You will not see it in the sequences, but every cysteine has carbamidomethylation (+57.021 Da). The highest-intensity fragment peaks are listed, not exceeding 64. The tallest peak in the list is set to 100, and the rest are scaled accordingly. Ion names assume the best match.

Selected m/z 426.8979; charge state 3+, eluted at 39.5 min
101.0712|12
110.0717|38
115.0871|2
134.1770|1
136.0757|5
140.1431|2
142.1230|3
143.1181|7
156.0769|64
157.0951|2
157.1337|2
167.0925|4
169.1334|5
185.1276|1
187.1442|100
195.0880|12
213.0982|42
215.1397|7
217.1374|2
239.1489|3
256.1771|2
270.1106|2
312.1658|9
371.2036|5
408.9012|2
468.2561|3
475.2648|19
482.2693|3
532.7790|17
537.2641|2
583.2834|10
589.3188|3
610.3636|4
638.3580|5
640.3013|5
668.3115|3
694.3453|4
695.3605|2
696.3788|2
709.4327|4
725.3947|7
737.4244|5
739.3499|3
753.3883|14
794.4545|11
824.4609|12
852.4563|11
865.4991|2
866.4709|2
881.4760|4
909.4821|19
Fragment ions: y(1) +H (156.0769), y(2) +G (213.0982), y(3) +V (312.1658), y(5) +GI (482.2693), y(7) +PD (694.3453), y(9)^2 +VR (475.2648), y(10)^2 +D (532.7790), y(11)^2 +L (589.3188), b(2) +TL (215.1397), y(2)-H2O (195.0880), a(2) (187.1442), internal VR (256.1771), internal PDG (270.1106), internal DVR (371.2036), internal DVRP (468.2561), imm(H) (110.0717)
Ranked matches:
#1 TLDVRPDGIVGH, almost certain, 99%
Modifications: none; Chemical formula: C55H91N17O18; Mass error: -0.7 ppm; Matched intensity: 64%; Backbone bonds with an ion: 8 of 11; Precursor neutral mass: 1277.672 Da; Termini: one end was not made by the enzyme; Order taken from the database: V4-R5, P6-D7, G8-I9

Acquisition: Digestion protease: trypsin. MS2 spectra: HCD, acquired on Q Exactive.